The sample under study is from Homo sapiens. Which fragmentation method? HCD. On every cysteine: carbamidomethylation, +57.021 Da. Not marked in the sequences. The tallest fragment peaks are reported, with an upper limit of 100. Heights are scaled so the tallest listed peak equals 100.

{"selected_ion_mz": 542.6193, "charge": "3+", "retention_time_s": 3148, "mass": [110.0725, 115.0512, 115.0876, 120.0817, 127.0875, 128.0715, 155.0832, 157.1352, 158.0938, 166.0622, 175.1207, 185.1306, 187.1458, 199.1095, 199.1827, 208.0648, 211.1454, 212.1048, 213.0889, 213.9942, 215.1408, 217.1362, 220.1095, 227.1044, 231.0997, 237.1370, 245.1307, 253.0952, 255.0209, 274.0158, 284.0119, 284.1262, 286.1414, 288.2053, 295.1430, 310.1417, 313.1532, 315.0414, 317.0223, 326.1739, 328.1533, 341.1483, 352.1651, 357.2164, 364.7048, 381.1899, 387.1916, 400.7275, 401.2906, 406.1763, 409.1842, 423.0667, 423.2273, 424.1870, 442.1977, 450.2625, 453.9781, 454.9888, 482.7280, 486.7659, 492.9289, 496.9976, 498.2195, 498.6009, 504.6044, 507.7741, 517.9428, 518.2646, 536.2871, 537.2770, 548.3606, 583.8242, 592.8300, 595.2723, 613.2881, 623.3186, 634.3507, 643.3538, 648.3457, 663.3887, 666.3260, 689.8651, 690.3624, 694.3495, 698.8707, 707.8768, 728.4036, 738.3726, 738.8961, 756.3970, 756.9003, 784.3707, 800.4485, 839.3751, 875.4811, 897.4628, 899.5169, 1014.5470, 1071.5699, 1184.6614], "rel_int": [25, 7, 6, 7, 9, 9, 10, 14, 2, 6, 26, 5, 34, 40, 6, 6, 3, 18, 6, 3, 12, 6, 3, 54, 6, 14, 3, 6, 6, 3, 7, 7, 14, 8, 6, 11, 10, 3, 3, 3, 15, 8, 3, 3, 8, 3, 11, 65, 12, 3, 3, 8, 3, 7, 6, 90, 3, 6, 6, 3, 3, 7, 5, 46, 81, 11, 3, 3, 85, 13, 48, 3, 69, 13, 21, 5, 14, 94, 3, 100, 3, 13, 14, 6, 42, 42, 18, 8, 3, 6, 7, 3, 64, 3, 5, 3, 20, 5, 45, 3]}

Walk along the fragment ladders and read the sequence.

The 3+ precursor at m/z 542.6193 corresponds to a neutral mass of 1624.836 Da.

y series, read from the C-terminus, starting from water plus a proton (19.018):
y1 175.1207: +156.1029 = R
y2 288.2053: +113.0846 = L/I
y3 401.2906: +113.0853 = L/I
y4 548.3606: +147.0700 = F
y5 663.3887: +115.0281 = D
y6 800.4485: +137.0598 = H
y7 899.5169: +99.0684 = V
y8 1014.5470: +115.0301 = D
y9 1071.5699: +57.0229 = G
y10 1184.6614: +113.0915 = L/I
Taking the last y ion from MH+ leaves 441.18 = an unassigned stretch

The b series goes from the N-terminus, and its starting value is a proton (1.007):
b 115.0512: +114.0439 = perhaps N, or G + G
b 212.1048: +97.0536 = P
b 341.1483: +129.0435 = E
b 442.1977: +101.0494 = T

Sequence with mass gaps: {114.0439}PETLGDVHDFLLR. L stands for leucine or isoleucine, which have the same mass.

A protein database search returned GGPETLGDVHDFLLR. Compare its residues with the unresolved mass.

114.0439 Da is GG, whose residues add up to 114.043.
The peptide's calculated mass is 1624.821 Da.

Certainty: high
Peak labels:
| m/z | ion |
|---|---|
| 110.07 | H immonium |
| 115.05 | b2+ |
| 120.08 | F immonium |
| 127.09 | int(GP-CO) |
| 155.08 | int(GP) |
| 158.09 | y1-NH3+ |
| 175.12 | y1+ |
| 187.15 | int(TL-CO) |
| 199.11 | int(PE-CO) |
| 212.10 | b3+ |
| 213.09 | int(ET-H2O) |
| 215.14 | int(TL) |
| 227.10 | int(PE) |
| 231.10 | int(ET) |
| 237.14 | int(VH) |
| 253.10 | int(HD) |
| 284.13 | int(GPE) |
| 286.14 | int(LGD) |
| 288.21 | y2+ |
| 310.14 | int(PET-H2O) |
| 313.15 | a4+ |
| 328.15 | int(PET) |
| 341.15 | b4+ |
| 352.17 | int(DVH) |
| 387.19 | int(TLGD) |
| 400.73 | y6++ |
| 401.29 | y3+ |
| 409.18 | int(GDVH) |
| 424.19 | b5-H2O+ |
| 442.20 | b5+ |
| 450.26 | y7++ |
| 504.60 | y13+++ |
| 507.77 | y8++ |
| 536.29 | y9++ |
| 537.28 | b6-H2O+ |
| 548.36 | y4+ |
| 583.82 | y10-H2O++ |
| 592.83 | y10++ |
| 613.29 | b12++ |
| 634.35 | y11-H2O++ |
| 643.35 | y11++ |
| 663.39 | y5+ |
| 698.87 | y12-H2O++ |
| 707.88 | y12++ |
| 756.40 | y13++ |
| 756.90 | y13++ M+1 |
| 800.45 | y6+ |
| 899.52 | y7+ |
| 1014.55 | y8+ |
| 1071.57 | y9+ |
| 1184.66 | y10+ |